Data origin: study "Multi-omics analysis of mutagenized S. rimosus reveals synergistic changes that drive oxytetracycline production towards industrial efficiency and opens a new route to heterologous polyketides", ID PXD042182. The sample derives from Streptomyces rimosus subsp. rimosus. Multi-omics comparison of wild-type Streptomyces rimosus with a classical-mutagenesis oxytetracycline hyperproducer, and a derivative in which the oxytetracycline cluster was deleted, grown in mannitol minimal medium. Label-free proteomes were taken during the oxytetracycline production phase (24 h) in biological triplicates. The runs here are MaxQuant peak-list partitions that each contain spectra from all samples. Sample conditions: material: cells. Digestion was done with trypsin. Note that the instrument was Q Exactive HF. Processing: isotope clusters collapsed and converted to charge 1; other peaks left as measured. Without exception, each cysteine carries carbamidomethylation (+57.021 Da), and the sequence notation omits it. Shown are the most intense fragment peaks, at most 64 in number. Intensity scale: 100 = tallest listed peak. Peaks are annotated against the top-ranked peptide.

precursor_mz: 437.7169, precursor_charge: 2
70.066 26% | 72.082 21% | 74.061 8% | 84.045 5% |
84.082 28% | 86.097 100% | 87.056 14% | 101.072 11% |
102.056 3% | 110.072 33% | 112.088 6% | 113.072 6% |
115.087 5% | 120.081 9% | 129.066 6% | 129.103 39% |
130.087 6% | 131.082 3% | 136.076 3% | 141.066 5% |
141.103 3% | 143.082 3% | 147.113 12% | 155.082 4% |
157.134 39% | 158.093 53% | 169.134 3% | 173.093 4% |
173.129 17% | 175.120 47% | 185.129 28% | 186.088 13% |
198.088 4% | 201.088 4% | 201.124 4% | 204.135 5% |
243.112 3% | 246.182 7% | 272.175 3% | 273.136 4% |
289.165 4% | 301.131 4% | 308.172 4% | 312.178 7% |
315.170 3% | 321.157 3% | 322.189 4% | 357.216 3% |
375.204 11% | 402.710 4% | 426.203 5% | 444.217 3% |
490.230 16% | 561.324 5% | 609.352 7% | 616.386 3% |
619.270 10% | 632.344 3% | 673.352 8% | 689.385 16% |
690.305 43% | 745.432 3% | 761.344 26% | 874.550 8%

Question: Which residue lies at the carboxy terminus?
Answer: Arginine, R.

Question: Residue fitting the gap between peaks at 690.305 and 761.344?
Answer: The gap comes to 71.039. The residue that fits is alanine (A), residue mass 71.037.

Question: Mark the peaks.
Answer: y1 at 175.120, y3 at 375.204, y4 at 490.230, y5 at 619.270, y6 at 690.305, y7 at 761.344, b2 at 185.129, y1-NH3 at 158.093, y5-H2O++ at 301.131, a2 at 157.134, internal AA-CO at 115.087, internal AA at 143.082, internal AE-CO at 173.093, internal AE at 201.088, Imm-E-H2O at 84.045, Imm-L/I at 86.097, Imm-E at 102.056, Imm-R-NH3 at 112.088

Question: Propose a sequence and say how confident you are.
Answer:
* LAAEDAER [firm, 99%]

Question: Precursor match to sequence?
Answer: That is an error of 0.0 ppm, since the calculated m/z is 437.7169.

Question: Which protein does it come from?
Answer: 3-hydroxybutyryl-CoA dehydrogenase (fadB2, A0ABY3YYU1), residues 58 to 65.

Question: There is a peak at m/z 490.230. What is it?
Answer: It is y4 at m/z 490.230: the last 4 residues (DAER), charge 1+.